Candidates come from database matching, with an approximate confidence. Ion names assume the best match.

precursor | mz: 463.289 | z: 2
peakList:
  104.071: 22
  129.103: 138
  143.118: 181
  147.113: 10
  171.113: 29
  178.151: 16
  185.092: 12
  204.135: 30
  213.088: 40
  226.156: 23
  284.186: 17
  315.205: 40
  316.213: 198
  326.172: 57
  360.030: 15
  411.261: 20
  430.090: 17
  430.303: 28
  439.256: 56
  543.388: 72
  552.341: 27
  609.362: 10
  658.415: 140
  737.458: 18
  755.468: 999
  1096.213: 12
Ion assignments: 129.103 -> y(1)-18 | 143.118 -> a(2) | 147.113 -> y(1) | 171.113 -> b(2) | 185.092 -> internal PD-28 | 204.135 -> y(2) | 213.088 -> internal PD | 326.172 -> internal LPD | 430.303 -> y(4) | 439.256 -> internal LPDL | 543.388 -> y(5) | 552.341 -> internal PDLIL | 609.362 -> b(6) | 658.415 -> y(6) | 737.458 -> y(7)-18 | 755.468 -> y(7)
Sequences that fit:
  GLPDLILGK 0.99
Molecular formula: C43H76N10O12 | Monoisotopic mass: 924.5644 Da | Explained intensity: 83% | Bonds covered: 7 of 8 | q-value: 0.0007 | Protein match: Epidermal growth factor receptor substrate 15 (EPS15, P42566) | Taxon: Homo sapiens | Order taken from the database: G1-L2

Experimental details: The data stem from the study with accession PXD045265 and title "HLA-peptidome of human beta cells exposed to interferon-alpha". Biological source: Homo sapiens. Recorded for this sample: strain: ECN90 beta-cell line; material: pancreatic beta cells; treatment: interferon-alpha; fraction: odd HPLC fractions pool. The peptides went into the measurement without being digested by a protease. The instrument in this experiment was Q Exactive HF.